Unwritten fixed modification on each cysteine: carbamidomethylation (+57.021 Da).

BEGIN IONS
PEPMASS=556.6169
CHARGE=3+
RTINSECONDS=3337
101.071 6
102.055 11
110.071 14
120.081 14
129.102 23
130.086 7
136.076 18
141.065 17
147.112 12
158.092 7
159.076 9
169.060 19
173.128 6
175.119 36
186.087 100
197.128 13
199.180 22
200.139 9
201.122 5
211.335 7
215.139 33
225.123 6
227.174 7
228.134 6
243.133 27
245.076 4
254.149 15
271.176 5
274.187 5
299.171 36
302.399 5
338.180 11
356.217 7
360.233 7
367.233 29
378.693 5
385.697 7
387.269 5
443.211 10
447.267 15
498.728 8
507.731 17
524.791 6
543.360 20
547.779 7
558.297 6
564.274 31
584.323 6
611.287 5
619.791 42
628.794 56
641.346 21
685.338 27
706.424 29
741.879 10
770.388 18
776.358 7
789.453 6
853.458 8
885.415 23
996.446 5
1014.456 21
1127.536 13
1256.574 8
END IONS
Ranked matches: {"ANLIELEDEGHSGKR": "almost certain, 99%"}
Theoretical neutral mass: 1666.8275 Da | Precursor mass error: +0.8 ppm | Observed mass: 1666.829 Da | Residues the ladder does not order: A1-N2, G13-K14
Identified fragments: E immonium (102.055) | H immonium (110.071) | a2 (158.092) | b2-NH3 (169.060) | y1 (175.119) | b2 (186.087) | int. LI-CO (199.180) | int. NL-CO (200.139) | int. IE-CO (215.139) | int. IE-H2O (225.123) | int. LI (227.174) | int. NL (228.134) | int. IE (243.133) | int. ED (245.076) | a3 (271.176) | b3 (299.171) | int. LIE (356.217) | y3 (360.233) | y7²⁺ (385.697) | y8²⁺ (443.211) | y4 (447.267) | y9-H2O²⁺ (498.728) | y9²⁺ (507.731) | y10²⁺ (564.274) | y5 (584.323) | b11²⁺ (611.287) | y11-H2O²⁺ (619.791) | y11²⁺ (628.794) | y6 (641.346) | y12²⁺ (685.338) | y13²⁺ (741.879) | y7 (770.388) | y8 (885.415) | y9-H2O (996.446) | y9 (1014.456) | y10 (1127.536) | y11 (1256.574)

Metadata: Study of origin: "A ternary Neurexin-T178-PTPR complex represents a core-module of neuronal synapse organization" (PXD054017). Organisms in this study: Mus musculus and Rattus norvegicus. Conditions of this sample: material: brain membrane fraction; treatment: none (input membranes); method: Q Exactive HF-X, HCD top25. Protease used: trypsin. Fragmentation technique: HCD.